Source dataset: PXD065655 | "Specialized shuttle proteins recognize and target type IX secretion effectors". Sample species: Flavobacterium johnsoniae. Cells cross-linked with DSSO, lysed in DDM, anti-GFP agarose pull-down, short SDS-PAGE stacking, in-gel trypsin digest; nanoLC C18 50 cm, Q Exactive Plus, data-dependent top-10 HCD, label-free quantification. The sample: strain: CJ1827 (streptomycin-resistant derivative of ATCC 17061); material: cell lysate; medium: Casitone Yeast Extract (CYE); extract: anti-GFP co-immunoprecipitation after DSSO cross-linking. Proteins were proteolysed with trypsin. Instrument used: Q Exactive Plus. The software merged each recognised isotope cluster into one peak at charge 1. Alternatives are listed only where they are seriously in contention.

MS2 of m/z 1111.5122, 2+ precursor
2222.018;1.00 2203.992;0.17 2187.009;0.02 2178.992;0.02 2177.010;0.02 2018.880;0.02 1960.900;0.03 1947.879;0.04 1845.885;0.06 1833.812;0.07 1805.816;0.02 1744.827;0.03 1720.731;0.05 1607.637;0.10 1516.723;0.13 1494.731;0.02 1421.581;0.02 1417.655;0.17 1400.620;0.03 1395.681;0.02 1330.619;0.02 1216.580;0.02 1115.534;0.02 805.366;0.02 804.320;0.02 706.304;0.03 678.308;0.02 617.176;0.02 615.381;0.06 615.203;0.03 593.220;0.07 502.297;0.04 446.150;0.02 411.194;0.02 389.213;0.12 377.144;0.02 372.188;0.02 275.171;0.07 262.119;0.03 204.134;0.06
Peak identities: 2222.018: precursor+ | 1417.655: y13+ | 1516.723: y14+ | 389.213: y4+ | 1607.637: b14+ | 593.220: b5+ | 275.171: y3+ | 1833.812: b16+ | 1845.885: y17+ | 615.381: y6+ | 204.134: y2+ | 1720.731: b15+ | 502.297: y5+ | 706.304: b6+ | 1400.620: y13-NH3+ | 262.119: b2+ | 1960.900: y18+ | 1744.827: y16+ | 377.144: b3+ | 1421.581: b12+ | 2018.880: b18+ | 1330.619: y12+ | 372.188: y4-NH3+ | 1115.534: y10+ | 805.366: b7+ | 1216.580: y11+ | 446.150: internal NDTD | 678.308: a6+ | 1805.816: a16+
Best hit: FNDTDIVSNTYEADLINAGK with a sodium ion in place of a proton (+21.982 Da); the site is not settled
How sure: 90%
Next best: none close
From protein: PKD domain containing protein (Fjoh_1123, A5FKW5)
Residues: 897-916